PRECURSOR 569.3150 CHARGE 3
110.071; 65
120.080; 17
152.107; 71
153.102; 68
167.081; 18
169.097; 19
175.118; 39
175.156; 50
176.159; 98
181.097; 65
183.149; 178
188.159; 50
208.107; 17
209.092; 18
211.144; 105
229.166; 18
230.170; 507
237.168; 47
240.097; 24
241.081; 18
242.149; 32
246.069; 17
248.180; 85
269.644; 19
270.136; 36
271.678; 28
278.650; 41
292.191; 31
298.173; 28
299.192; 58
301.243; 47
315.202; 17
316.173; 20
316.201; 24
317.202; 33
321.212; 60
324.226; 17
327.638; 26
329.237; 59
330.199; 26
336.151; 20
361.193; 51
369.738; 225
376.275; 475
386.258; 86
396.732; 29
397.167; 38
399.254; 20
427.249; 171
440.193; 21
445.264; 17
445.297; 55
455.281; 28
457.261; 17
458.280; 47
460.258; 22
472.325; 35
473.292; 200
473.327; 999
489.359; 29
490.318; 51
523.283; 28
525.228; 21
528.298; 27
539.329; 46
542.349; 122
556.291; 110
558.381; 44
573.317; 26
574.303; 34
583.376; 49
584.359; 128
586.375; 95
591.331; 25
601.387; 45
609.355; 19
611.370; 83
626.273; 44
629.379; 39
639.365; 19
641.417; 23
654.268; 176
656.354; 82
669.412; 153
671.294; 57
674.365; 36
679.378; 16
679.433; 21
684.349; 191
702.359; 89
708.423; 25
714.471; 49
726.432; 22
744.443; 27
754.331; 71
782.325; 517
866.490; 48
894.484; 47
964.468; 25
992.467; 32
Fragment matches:
internal PL-CO 183.149
internal PL 211.144
whole tag 230.170
y2++ 237.168
internal LQ 242.149
internal PLL 324.226
y1 376.275
b1 397.167
b2-H3PO4 427.249
y2 473.327
b2 525.228
b3-H3PO4 556.291
y3-H2O 583.376
y3-NH3 584.359
y3 601.387
a3 626.273
b3 654.268
b4-H3PO4 684.349
y4 714.471
a4 754.331
b4 782.325
b6-H3PO4 894.484
a6 964.468
b6 992.467
Best match: [+229.1629]-S[+79.9663]QEQPLLQPK[+229.1629]
Est. probability: 0.99
PTMs: a TMT 6/10/11-plex tag on the N-terminus, phosphorylation on S1 and a TMT 6/10/11-plex tag on K10
Formula: C67[13C]8H127N16[15N]2O24P
Precursor mass error: +0.8 ppm
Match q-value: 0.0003
Observed mass: 1704.923 Da
Order taken from the database: P5-L6

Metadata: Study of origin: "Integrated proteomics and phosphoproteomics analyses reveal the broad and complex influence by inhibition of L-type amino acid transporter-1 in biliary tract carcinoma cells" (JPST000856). Material from Homo sapiens was analysed. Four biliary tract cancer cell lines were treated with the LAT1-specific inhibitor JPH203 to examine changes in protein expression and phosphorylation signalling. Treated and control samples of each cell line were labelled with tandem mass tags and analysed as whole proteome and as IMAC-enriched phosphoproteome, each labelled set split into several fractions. Digestion protease: trypsin. The spectra were recorded on Q Exactive.